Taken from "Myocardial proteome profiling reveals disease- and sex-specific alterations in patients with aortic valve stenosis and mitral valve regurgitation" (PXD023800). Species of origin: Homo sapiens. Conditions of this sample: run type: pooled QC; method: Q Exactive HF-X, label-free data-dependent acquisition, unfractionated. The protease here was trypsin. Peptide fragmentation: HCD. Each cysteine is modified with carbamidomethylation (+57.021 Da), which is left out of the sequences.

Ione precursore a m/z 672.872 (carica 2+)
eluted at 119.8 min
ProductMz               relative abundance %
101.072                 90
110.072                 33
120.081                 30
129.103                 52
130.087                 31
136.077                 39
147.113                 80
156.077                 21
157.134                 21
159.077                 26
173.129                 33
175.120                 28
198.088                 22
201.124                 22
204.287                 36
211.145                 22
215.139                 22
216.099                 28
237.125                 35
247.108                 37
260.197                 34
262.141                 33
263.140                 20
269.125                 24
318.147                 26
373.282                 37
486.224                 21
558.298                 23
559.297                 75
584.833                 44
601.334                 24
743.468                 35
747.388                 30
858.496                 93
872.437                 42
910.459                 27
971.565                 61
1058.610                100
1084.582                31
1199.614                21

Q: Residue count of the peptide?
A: It contains 12 residues.

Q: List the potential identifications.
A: ASQSLDQEILLK
ID confidence: secure, 99%

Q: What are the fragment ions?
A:
101.072 immonium Q
129.103 y1-H2O
130.087 y1-NH3
147.113 y1
159.077 b2
260.197 y2
269.125 b3-H2O
373.282 y3
486.224 LDQE internal
584.833 y10-H2O++
743.468 y6
858.496 y7
1058.610 y9

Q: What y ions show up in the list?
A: y1, y2, y3, y6, y7 and y9.

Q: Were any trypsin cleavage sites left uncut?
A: The peptide contains none.